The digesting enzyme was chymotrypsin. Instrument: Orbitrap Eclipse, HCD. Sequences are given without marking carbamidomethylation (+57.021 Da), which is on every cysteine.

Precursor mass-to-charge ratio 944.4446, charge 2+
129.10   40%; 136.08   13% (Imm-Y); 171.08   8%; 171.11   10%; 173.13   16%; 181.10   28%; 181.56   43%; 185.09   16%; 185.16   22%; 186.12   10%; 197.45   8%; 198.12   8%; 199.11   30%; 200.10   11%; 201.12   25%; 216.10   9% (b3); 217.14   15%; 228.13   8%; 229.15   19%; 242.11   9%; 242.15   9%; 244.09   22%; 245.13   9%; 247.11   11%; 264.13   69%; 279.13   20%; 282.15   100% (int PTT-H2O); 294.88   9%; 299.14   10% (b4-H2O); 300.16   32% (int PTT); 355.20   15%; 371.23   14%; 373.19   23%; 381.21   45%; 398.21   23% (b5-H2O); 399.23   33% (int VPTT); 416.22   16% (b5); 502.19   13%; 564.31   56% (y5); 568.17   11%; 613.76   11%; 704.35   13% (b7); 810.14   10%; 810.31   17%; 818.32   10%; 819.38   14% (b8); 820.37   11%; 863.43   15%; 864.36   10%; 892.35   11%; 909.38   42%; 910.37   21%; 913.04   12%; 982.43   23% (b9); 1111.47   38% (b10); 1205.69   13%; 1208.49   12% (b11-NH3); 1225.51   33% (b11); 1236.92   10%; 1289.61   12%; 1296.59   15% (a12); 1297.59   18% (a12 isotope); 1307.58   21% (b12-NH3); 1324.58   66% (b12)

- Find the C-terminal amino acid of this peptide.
  Phenylalanine, symbol F.

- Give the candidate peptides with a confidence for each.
  AGSTVKCDYENVPTTVF (confident, 99%)

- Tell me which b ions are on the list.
  b3, b5, b7, b8, b9, b10, b11 and b12.

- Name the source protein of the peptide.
  Thioredoxin reductase 1, cytoplasmic (TXNRD1, Q16881), residues 509 to 525.

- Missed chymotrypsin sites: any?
  Yes, 1; the enzyme did not cut after Y9.